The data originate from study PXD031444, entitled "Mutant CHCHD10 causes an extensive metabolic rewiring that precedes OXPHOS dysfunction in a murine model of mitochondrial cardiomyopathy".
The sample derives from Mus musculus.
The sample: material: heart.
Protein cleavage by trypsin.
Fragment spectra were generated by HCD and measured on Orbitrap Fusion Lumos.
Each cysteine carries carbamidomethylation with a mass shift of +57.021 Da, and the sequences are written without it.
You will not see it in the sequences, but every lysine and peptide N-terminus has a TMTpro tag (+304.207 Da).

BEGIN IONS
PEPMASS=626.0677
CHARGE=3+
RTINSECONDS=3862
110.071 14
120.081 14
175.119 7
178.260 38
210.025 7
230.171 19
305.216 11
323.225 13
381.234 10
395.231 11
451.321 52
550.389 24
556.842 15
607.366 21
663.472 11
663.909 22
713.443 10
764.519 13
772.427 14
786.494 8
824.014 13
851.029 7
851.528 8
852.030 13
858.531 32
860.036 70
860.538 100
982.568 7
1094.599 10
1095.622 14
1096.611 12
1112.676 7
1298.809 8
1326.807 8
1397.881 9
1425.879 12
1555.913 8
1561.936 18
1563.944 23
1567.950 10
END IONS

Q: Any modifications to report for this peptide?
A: No, none to report.

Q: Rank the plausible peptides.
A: AQREPLLTLVK, very high

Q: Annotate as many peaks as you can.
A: 451.321 is y1; 550.389 is y2; 663.909 is b9^2; 607.366 is b8^2; 556.842 is b7^2; 772.427 is b4-NH3; 764.519 is y4; 1425.879 is b10; 663.472 is y3; 395.231 is b4^2; 305.216 is tag ion; 713.443 is b10^2; 1397.881 is a10; 1326.807 is b9; 1298.809 is a9; 1112.676 is b7; 982.568 is b6-NH3

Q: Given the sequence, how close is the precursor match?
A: By calculation the m/z is 626.0674, which means an error of +0.5 ppm.